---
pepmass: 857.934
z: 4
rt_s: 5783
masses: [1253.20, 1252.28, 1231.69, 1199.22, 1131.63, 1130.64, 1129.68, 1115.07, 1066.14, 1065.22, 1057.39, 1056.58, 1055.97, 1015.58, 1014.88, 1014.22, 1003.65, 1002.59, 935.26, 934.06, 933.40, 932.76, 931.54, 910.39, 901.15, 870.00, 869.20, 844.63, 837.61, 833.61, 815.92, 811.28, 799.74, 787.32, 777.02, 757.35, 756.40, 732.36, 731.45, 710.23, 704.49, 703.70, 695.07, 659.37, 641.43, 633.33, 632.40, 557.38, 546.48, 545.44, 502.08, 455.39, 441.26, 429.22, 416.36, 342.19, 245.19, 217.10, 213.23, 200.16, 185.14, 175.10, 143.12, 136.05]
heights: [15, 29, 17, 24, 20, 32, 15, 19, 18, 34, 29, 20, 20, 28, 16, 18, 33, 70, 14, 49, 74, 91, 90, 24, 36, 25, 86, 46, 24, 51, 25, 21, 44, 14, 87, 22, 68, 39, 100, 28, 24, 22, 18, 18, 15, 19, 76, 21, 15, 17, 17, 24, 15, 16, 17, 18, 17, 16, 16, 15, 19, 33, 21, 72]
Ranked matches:
  GLPPFLADDPGVDSGHM[+15.9949]IAQYTQASIVSELKR: 0.90
Modified residues: oxidation on M17
Theoretical neutral mass: 3427.7082 Da
Matched intensity: 37%
Bond coverage: 11 of 31
Precursor neutral mass: 3427.707 Da
Assignments:
136.05	immonium Y
143.12	a2
175.10	y1
416.36	y3
502.08	y9²⁺
545.44	y4
632.40	y5
633.33	y5 isotope
731.45	y6
732.36	y6 isotope
844.63	y7
931.54	y8
1002.59	y9
1003.65	y9 isotope
1015.58	y18-H2O²⁺
1130.64	y10
1131.63	y10 isotope
1231.69	y11
1252.28	y23²⁺

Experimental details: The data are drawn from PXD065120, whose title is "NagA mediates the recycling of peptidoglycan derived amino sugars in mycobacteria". Organism of origin: Mycolicibacterium smegmatis. Sample details: material: whole cells; medium: Middlebrook 7H9; time: mid-exponential phase (OD600 0.8); genotype: nagA deletion mutant. Cleavage enzyme: trypsin. The instrument used was Orbitrap Fusion. Low-resolution MS/MS; allow 0.5 m/z on fragment masses.